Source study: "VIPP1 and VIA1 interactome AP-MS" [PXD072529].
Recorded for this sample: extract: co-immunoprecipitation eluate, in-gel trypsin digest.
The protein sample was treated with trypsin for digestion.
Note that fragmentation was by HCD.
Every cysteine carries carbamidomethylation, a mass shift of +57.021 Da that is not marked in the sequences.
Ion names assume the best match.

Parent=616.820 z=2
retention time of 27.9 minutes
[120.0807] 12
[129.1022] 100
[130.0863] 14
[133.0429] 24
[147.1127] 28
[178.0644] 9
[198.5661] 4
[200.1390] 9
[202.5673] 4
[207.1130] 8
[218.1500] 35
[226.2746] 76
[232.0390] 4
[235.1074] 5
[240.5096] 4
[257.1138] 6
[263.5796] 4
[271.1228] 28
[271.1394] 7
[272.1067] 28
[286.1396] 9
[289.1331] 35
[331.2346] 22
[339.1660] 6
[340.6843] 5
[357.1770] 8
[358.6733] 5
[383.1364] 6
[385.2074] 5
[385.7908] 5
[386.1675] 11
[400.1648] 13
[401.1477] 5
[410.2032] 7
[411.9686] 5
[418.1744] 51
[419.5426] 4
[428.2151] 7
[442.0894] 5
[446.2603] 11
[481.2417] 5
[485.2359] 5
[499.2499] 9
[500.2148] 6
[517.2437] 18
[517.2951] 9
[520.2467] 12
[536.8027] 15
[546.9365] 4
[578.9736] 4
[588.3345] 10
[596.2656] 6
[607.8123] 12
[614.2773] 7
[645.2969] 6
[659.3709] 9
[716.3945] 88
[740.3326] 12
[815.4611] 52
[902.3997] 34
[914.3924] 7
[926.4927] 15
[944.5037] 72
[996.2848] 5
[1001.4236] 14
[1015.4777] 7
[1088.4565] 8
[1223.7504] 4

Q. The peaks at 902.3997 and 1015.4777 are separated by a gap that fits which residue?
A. Observed 113.0780, residue mass 113.0841, matched to leucine or isoleucine (L/I).

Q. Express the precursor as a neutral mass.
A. 1231.625 Da, i.e. (m/z − 1.00728) × 2.

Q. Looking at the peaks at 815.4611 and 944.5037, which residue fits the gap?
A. With a residue mass of 129.0426, glutamate (E) matches the gap of 129.0426.

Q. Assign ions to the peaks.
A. {"y1 +K": 147.11, "y2 +A": 218.15, "y3 +I": 331.23, "y4 +D": 446.26, "y5 +A": 517.30, "y6 +A": 588.33, "y7 +A": 659.37, "y8 +G": 716.39, "y9 +V": 815.46, "y10 +E": 944.50, "y11++ +K": 536.80, "b2 +CK": 289.13, "b3 +E": 418.17, "b4 +V": 517.24, "b6 +GA": 645.30, "b7++ +A": 358.67, "b9 +AD": 902.40, "b10 +I": 1015.48, "y1-H2O": 129.10, "y1-NH3": 130.09, "y2-H2O": 200.14, "y10-H2O": 926.49, "b2-H2O": 271.12, "b2-NH3": 272.11, "b3-H2O": 400.16, "b3-NH3": 401.15, "b4-NH3": 500.21, "a1": 133.04, "p-H2O++": 607.81, "int. GAAA": 271.14, "int. EVG": 286.14, "int. EVGA": 357.18}

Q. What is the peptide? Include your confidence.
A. CKEVGAAADIAK
Confidence: 0.99